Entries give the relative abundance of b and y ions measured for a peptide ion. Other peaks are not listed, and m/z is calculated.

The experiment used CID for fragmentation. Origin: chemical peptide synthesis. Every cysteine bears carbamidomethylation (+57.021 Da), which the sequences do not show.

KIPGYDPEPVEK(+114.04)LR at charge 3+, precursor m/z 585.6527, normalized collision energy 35
mz[242.186]=6 [b2]
mz[288.203]=2 [y2]
mz[386.205]=1 [b7^2]
mz[428.256]=67 [y6^2]
mz[450.727]=4 [b8^2]
mz[499.253]=3 [b9^2]
mz[530.341]=5 [y3]
mz[541.304]=44 [y8^2]
mz[548.787]=5 [b10^2]
mz[559.324]=4 [b5]
mz[598.817]=4 [y9^2]
mz[613.309]=2 [b11^2]
mz[659.383]=19 [y4]
mz[674.351]=19 [b6]
mz[708.859]=1 [y11^2]
mz[734.378]=1 [b12^2]
mz[757.386]=100 [y12^2]
mz[758.452]=11 [y5]
mz[790.920]=3 [b13^2]
mz[813.928]=15 [y13^2]
mz[855.505]=21 [y6]
mz[900.446]=26 [b8]
mz[1081.600]=3 [y8]

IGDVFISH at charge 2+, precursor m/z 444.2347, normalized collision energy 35
mz[156.077]=11 [y1]
mz[171.113]=16 [b2]
mz[243.109]=14 [y2]
mz[286.140]=37 [b3]
mz[356.193]=23 [y3]
mz[359.182]=2 [y6^2]
mz[385.208]=31 [b4]
mz[387.693]=3 [y7^2]
mz[503.261]=100 [y4]
mz[532.277]=16 [b5]
mz[602.330]=26 [y5]
mz[645.361]=7 [b6]
mz[717.357]=49 [y6]
mz[732.393]=2 [b7]
mz[774.378]=54 [y7]

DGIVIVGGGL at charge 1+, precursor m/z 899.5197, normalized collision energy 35
mz[286.140]=7 [b3]
mz[303.166]=3 [y4]
mz[385.208]=22 [b4]
mz[402.235]=23 [y5]
mz[498.292]=48 [b5]
mz[515.319]=37 [y6]
mz[597.361]=92 [b6]
mz[614.387]=15 [y7]
mz[654.382]=42 [b7]
mz[711.404]=63 [b8]
mz[727.471]=3 [y8]
mz[768.425]=100 [b9]
mz[784.493]=3 [y9]

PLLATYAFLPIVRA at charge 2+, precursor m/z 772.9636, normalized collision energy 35
mz[246.156]=3 [y2]
mz[324.228]=7 [b3]
mz[345.224]=3 [y3]
mz[395.265]=9 [b4]
mz[458.309]=2 [y4]
mz[496.313]=8 [b5]
mz[555.361]=100 [y5]
mz[659.376]=20 [b6]
mz[667.895]=3 [y12^2]
mz[668.445]=40 [y6]
mz[728.440]=14 [b13^2]
mz[730.413]=20 [b7]
mz[815.514]=59 [y7]
mz[877.482]=15 [b8]
mz[886.551]=62 [y8]
mz[990.566]=37 [b9]
mz[1049.614]=40 [y9]
mz[1087.619]=1 [b10]
mz[1150.662]=30 [y10]
mz[1200.703]=3 [b11]
mz[1221.699]=17 [y11]
mz[1299.771]=5 [b12]
mz[1334.783]=11 [y12]

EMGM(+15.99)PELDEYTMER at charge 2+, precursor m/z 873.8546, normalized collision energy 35
mz[304.162]=1 [y2]
mz[435.202]=3 [y3]
mz[465.147]=5 [b4]
mz[536.250]=8 [y4]
mz[641.785]=19 [y10^2]
mz[699.313]=9 [y5]
mz[715.302]=4 [y11^2]
mz[743.813]=5 [y12^2]
mz[804.327]=3 [b7]
mz[809.333]=8 [y13^2]
mz[828.356]=9 [y6]
mz[919.354]=3 [b8]
mz[943.383]=25 [y7]
mz[1048.396]=1 [b9]
mz[1056.467]=13 [y8]
mz[1185.509]=2 [y9]
mz[1211.459]=1 [b10]
mz[1282.562]=100 [y10]
mz[1486.619]=2 [y12]
mz[1572.590]=2 [b13]

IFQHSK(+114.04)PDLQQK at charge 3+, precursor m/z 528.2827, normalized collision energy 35
mz[258.661]=2 [y4^2]
mz[261.160]=17 [b2]
mz[275.171]=2 [y2]
mz[364.701]=61 [y6^2]
mz[389.218]=3 [b3]
mz[403.230]=3 [y3]
mz[428.227]=99 [b6^2]
mz[476.754]=3 [b7^2]
mz[485.769]=9 [y7^2]
mz[516.314]=39 [y4]
mz[590.809]=3 [b9^2]
mz[597.815]=21 [y9^2]
mz[613.309]=6 [b5]
mz[631.341]=9 [y5]
mz[654.838]=24 [b10^2]
mz[661.844]=55 [y10^2]
mz[718.868]=7 [b11^2]
mz[728.394]=100 [y6]
mz[735.378]=62 [y11^2]
mz[855.447]=16 [b6]
mz[1057.564]=2 [y8]

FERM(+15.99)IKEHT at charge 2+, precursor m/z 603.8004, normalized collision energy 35
mz[257.124]=6 [y2]
mz[386.167]=4 [y3]
mz[433.219]=4 [b3]
mz[465.745]=6 [y7^2]
mz[514.262]=3 [y4]
mz[530.266]=9 [y8^2]
mz[544.271]=100 [b8^2]
mz[580.255]=2 [b4]
mz[693.339]=3 [b5]
mz[774.381]=1 [y6]
mz[821.434]=14 [b6]
mz[950.476]=10 [b7]

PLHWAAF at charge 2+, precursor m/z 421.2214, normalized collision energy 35
mz[166.086]=81 [y1]
mz[211.144]=5 [b2]
mz[237.123]=33 [y2]
mz[267.645]=3 [b4^2]
mz[303.163]=25 [b5^2]
mz[308.160]=14 [y3]
mz[316.153]=8 [y5^2]
mz[338.682]=96 [b6^2]
mz[348.203]=18 [b3]
mz[372.695]=3 [y6^2]
mz[494.240]=14 [y4]
mz[534.282]=12 [b4]
mz[605.319]=45 [b5]
mz[631.299]=5 [y5]
mz[676.357]=100 [b6]
mz[744.383]=2 [y6]

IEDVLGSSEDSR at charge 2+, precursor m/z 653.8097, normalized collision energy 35
mz[243.134]=7 [b2]
mz[262.151]=7 [y2]
mz[358.161]=17 [b3]
mz[377.178]=3 [y3]
mz[425.699]=2 [y8^2]
mz[457.229]=25 [b4]
mz[506.221]=8 [y4]
mz[532.746]=2 [y10^2]
mz[570.313]=33 [b5]
mz[593.253]=17 [y5]
mz[597.268]=4 [y11^2]
mz[627.335]=16 [b6]
mz[680.285]=19 [y6]
mz[714.367]=6 [b7]
mz[737.306]=100 [y7]
mz[801.399]=3 [b8]
mz[850.390]=44 [y8]
mz[930.441]=4 [b9]
mz[949.458]=6 [y9]
mz[1045.468]=6 [b10]
mz[1064.485]=16 [y10]
mz[1132.500]=1 [b11]
mz[1193.528]=1 [y11]

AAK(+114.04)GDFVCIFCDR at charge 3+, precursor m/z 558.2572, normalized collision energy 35
mz[175.119]=2 [y1]
mz[290.146]=6 [y2]
mz[299.126]=16 [y4^2]
mz[352.672]=2 [b6^2]
mz[355.668]=16 [y5^2]
mz[385.219]=5 [b3]
mz[402.206]=17 [b7^2]
mz[435.683]=68 [y6^2]
mz[442.241]=2 [b4]
mz[450.177]=30 [y3]
mz[482.221]=60 [b8^2]
mz[485.218]=12 [y7^2]
mz[538.763]=49 [b9^2]
mz[597.245]=100 [y4]
mz[612.298]=9 [b10^2]
mz[616.265]=2 [y9^2]
mz[644.776]=3 [y10^2]
mz[692.313]=7 [b11^2]
mz[704.336]=17 [b6]
mz[710.329]=43 [y5]
mz[749.826]=2 [b12^2]
mz[765.845]=13 [y11^2]
mz[801.364]=2 [y12^2]
mz[803.405]=30 [b7]
mz[870.360]=32 [y6]
mz[963.435]=11 [b8]
mz[969.428]=2 [y7]
mz[1076.519]=6 [b9]

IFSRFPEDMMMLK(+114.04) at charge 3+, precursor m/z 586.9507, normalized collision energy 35
mz[261.156]=25 [y1]
mz[318.664]=1 [y4^2]
mz[374.240]=12 [y2]
mz[374.711]=3 [b6^2]
mz[384.184]=2 [y5^2]
mz[439.232]=4 [b7^2]
mz[441.698]=1 [y6^2]
mz[496.745]=7 [b8^2]
mz[504.293]=3 [b4]
mz[505.280]=10 [y3]
mz[506.219]=4 [y7^2]
mz[562.266]=13 [b9^2]
mz[627.786]=15 [b10^2]
mz[636.321]=7 [y4]
mz[651.361]=2 [b5]
mz[693.306]=18 [b11^2]
mz[706.330]=2 [y10^2]
mz[749.846]=100 [y11^2]
mz[767.361]=4 [y5]
mz[823.380]=25 [y12^2]
mz[877.457]=2 [b7]
mz[882.388]=2 [y6]
mz[1123.524]=1 [b9]
mz[1254.565]=1 [b10]

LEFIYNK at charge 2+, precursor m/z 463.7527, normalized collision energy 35
mz[243.134]=44 [b2]
mz[261.156]=2 [y2]
mz[342.689]=2 [y5^2]
mz[390.202]=9 [b3]
mz[407.211]=2 [y6^2]
mz[424.219]=11 [y3]
mz[503.286]=4 [b4]
mz[537.303]=11 [y4]
mz[666.350]=2 [b5]
mz[684.372]=100 [y5]
mz[813.414]=5 [y6]

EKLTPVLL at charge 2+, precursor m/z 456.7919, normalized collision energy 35
mz[132.102]=11 [y1]
mz[245.186]=40 [y2]
mz[258.145]=2 [b2]
mz[334.703]=7 [b6^2]
mz[344.254]=5 [y3]
mz[371.229]=7 [b3]
mz[391.245]=46 [b7^2]
mz[441.307]=100 [y4]
mz[472.277]=26 [b4]
mz[542.355]=12 [y5]
mz[569.329]=2 [b5]
mz[655.439]=6 [y6]
mz[668.398]=25 [b6]
mz[781.482]=47 [b7]
mz[783.534]=10 [y7]